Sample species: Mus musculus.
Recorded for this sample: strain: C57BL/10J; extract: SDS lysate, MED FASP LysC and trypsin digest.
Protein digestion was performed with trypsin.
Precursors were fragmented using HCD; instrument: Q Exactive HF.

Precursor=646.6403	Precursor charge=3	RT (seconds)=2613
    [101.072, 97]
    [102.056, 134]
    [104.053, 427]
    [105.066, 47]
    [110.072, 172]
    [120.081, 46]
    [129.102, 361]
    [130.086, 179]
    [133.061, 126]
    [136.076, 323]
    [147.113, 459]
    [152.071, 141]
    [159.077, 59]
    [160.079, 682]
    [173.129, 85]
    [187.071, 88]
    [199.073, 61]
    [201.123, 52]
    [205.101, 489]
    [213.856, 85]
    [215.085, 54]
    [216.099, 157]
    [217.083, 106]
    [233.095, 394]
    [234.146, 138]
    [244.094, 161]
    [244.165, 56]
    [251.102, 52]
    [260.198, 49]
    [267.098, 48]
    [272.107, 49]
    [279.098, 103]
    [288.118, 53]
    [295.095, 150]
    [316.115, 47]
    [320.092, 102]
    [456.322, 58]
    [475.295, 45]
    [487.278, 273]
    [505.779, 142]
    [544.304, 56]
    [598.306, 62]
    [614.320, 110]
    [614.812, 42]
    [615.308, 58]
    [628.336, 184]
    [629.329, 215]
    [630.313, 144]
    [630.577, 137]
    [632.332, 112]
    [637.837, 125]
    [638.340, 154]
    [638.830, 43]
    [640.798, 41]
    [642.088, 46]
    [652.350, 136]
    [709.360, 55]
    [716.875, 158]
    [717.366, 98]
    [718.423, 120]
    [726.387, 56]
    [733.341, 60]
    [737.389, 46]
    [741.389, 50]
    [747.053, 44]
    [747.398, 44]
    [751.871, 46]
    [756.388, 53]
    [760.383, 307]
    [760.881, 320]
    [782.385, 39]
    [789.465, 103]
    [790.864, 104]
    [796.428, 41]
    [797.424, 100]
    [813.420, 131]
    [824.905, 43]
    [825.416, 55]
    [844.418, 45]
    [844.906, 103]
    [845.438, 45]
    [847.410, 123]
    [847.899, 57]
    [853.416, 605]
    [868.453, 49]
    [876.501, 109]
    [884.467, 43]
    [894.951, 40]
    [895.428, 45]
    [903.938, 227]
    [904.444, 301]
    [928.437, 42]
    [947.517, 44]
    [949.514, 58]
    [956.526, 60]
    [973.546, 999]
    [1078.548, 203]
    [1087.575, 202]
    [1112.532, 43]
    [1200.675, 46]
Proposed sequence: MTGESECLNPSAQSRISK
P(correct): 0.99
Formula: C77H132N24O30S2 | Error: +0.4 ppm | Intensity explained: 58% | Source protein: STE20-like serine/threonine-protein kinase (Slk, O54988) | Residues: 1204-1221 | Taxon: Mus musculus
Fragment ions:
973.546 → y9
853.416 → y16(2+)
205.101 → a2
147.113 → y1
104.053 → Imm-M
233.095 → b2
129.102 → y1-H2O
760.881 → y14(2+) isotope
760.383 → y14(2+)
904.444 → y17(2+) isotope
487.278 → y9(2+)
903.938 → y17(2+)
1087.575 → y10
130.086 → y1-NH3
716.875 → y13(2+)
216.099 → int(QS)
234.146 → y2
652.350 → y12(2+)
102.056 → Imm-E
718.423 → y6
876.501 → y8
217.083 → int(ES)
789.465 → y7
844.906 → y16-NH3(2+)
320.092 → int(SEC)
101.072 → Imm-Q
187.071 → int(GE)
173.129 → int(IS-CO)
199.073 → int(ES-H2O)
956.526 → y9-NH3
159.077 → int(TG)
544.304 → y10(2+)
215.085 → b2-H2O
288.118 → int(TGE)
201.123 → int(IS)
272.107 → b3-H2O
751.871 → y14-NH3(2+)
1200.675 → y11
895.428 → y17-NH3(2+)
844.418 → y16-H2O(2+)
824.905 → y15(2+)